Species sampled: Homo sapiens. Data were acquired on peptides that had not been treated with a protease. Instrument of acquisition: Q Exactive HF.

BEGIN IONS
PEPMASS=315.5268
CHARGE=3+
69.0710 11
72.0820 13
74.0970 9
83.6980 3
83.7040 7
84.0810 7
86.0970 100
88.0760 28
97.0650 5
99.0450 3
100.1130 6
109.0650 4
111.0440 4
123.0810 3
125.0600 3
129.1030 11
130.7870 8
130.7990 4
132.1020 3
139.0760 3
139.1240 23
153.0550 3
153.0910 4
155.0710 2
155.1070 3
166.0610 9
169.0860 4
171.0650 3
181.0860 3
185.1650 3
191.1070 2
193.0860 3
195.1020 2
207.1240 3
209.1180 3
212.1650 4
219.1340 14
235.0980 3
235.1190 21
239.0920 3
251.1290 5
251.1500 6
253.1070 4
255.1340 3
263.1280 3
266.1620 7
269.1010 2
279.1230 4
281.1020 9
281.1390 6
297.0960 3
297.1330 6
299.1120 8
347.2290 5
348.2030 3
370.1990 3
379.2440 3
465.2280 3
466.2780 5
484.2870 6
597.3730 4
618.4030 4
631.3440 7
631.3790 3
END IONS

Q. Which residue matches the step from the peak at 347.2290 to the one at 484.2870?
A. A difference of 137.0580 is observed; it matches histidine (H), residue mass 137.0589.

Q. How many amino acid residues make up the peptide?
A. Number of residues: 8.

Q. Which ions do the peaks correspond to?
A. {"132.1020": "y1 +L", "219.1340": "y2 +S", "347.2290": "y3 +K", "484.2870": "y4 +H", "597.3730": "y5 +I", "348.2030": "b3 +IPH", "466.2780": "y4-H2O", "379.2440": "internal IHK", "84.0810": "immonium K-NH3", "86.0970": "immonium L/I"}

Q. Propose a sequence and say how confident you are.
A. IPHIHKSL (99%)

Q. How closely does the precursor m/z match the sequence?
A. The calculated m/z equals 315.5274; accordingly, the error equals -1.9 ppm.

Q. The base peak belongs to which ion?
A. At m/z 86.0970 the ion is immonium L/I, which denotes the immonium ion of leucine or isoleucine.